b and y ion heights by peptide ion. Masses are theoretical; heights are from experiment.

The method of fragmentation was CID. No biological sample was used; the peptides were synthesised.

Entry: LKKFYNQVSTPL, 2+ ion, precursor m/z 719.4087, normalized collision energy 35
229.155 38 y2+
242.186 4 b2+
330.202 7 y3+
370.281 2 b3+
417.234 2 y4+
461.761 2 b7++
511.295 7 b8++
516.303 4 y5+
517.350 7 b4+
554.811 11 b9++
605.335 19 b10++
644.361 12 y6+
653.861 32 b11++
662.867 10 y11++
680.413 13 b5+
758.404 2 y7+
794.456 6 b6+
921.468 1 y8+
922.515 11 b7+
1021.583 37 b8+
1068.536 4 y9+
1108.615 19 b9+
1196.631 12 y10+
1209.663 100 b10+

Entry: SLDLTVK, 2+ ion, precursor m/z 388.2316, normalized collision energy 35
147.113 1 y1+
201.123 30 b2+
316.150 4 b3+
347.229 2 y3+
460.313 5 y4+
575.340 100 y5+
688.424 1 y6+

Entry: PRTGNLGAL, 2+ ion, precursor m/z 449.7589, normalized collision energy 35
132.102 7 y1+
203.139 13 y2+
254.161 14 b2+
260.160 7 y3+
320.182 4 b6++
348.693 14 b7++
355.209 3 b3+
373.245 6 y4+
384.212 100 b8++
412.230 1 b4+
526.273 14 b5+
544.309 3 y6+
639.357 32 b6+
645.357 10 y7+
696.379 38 b7+
767.416 51 b8+

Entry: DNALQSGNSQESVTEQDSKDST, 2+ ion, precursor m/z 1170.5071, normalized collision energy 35
414.198 4 b4+
450.219 4 y4+
537.251 12 y5+
542.257 5 b5+
629.289 5 b6+
652.278 17 y6+
686.310 1 b7+
770.834 1 y14++
780.337 19 y7+
800.353 5 b8+
856.366 2 y16++
887.385 6 b9+
899.882 3 y17++
909.380 25 y8+
963.912 26 y18++
1010.427 100 y9+
1015.444 6 b10+
1020.454 33 y19++
1055.972 21 y20++
1067.462 21 b20++
1109.496 18 y10+
1110.978 25 b21++
1112.994 8 y21++
1144.487 32 b11+
1196.528 35 y11+
1231.519 4 b12+
1325.570 16 y12+
1330.587 26 b13+
1431.635 10 b14+
1453.629 6 y13+
1540.661 13 y14+
1560.677 13 b15+
1654.704 6 y15+
1688.736 9 b16+
1711.725 13 y16+
1798.757 22 y17+
1803.763 9 b17+
1890.795 2 b18+
1926.816 4 y18+

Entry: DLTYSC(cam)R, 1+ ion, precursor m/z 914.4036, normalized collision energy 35
422.182 1 y3+
585.245 2 y4+
686.293 3 y5+
799.377 100 y6+

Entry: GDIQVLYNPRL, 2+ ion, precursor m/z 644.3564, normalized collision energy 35
286.140 3 b3+
288.203 2 y2+
385.256 32 y3+
414.198 4 b4+
499.299 40 y4+
501.790 7 y8++
513.267 55 b5+
558.332 6 y9++
578.809 30 b10++
615.846 37 y10++
626.351 100 b6+
662.362 51 y5+
775.446 43 y6+
789.414 33 b7+
874.515 14 y7+
903.457 24 b8+
1156.611 1 b10+

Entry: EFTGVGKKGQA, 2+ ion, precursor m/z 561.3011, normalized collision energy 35
218.114 1 y2+
275.135 3 y3+
277.118 13 b2+
344.211 5 y7++
360.190 20 b7++
372.722 13 y8++
378.166 5 b3+
403.230 14 y4+
423.246 98 y9++
424.237 1 b8++
435.187 7 b4+
452.748 4 b9++
496.780 46 y10++
516.777 53 b10++
531.325 20 y5+
534.256 26 b5+
588.346 100 y6+
687.415 14 y7+
719.372 2 b7+
744.436 29 y8+
845.484 20 y9+
847.467 9 b8+
904.489 3 b9+

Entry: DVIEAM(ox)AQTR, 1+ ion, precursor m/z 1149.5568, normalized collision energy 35
404.225 1 y3+
475.262 6 y4+
528.266 2 b5+
622.298 1 y5+
675.302 5 b6+
693.335 45 y6+
746.339 5 b7+
822.377 2 y7+
874.398 2 b8+
935.461 2 y8+
975.445 6 b9+
1034.530 100 y9+

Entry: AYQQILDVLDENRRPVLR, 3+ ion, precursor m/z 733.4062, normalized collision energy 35
235.108 3 b2+
320.716 1 y5++
363.166 5 b3+
398.767 2 y6++
455.788 18 y7++
484.324 9 y4+
491.225 10 b4+
520.310 55 y8++
577.823 5 y9++
604.309 13 b5+
634.365 7 y10++
640.425 3 y5+
683.899 100 y11++
717.393 7 b6+
741.413 3 y12++
779.897 2 b13++
797.955 49 y13++
832.420 11 b7+
854.497 37 y14++
857.947 7 b14++
910.569 31 y7+
918.526 36 y15++
931.488 6 b8+
956.008 3 b16++
982.555 22 y16++
1012.550 19 b17++
1039.612 2 y8+
1044.572 3 b9+
1064.087 1 y17++
1159.599 3 b10+

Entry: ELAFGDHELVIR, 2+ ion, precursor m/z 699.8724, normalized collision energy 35
243.134 4 b2+
288.203 10 y2+
314.171 6 b3+
383.732 10 y6++
387.271 12 y3+
441.246 2 y7++
461.239 3 b4+
469.756 15 y8++
500.355 22 y4+
543.291 81 y9++
578.809 100 y10++
629.398 22 y5+
633.288 4 b6+
635.351 25 y11++
766.457 41 y6+
770.347 7 b7+
881.484 25 y7+
899.389 8 b8+
938.505 85 y8+
1012.473 7 b9+
1085.574 30 y9+
1111.542 10 b10+
1156.611 18 y10+
1224.626 10 b11+

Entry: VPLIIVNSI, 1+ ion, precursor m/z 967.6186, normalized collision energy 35
310.213 4 b3+
423.297 28 b4+
536.381 100 b5+
545.329 7 y5+
635.449 70 b6+
658.413 7 y6+
749.492 58 b7+
836.524 37 b8+
868.550 4 y8+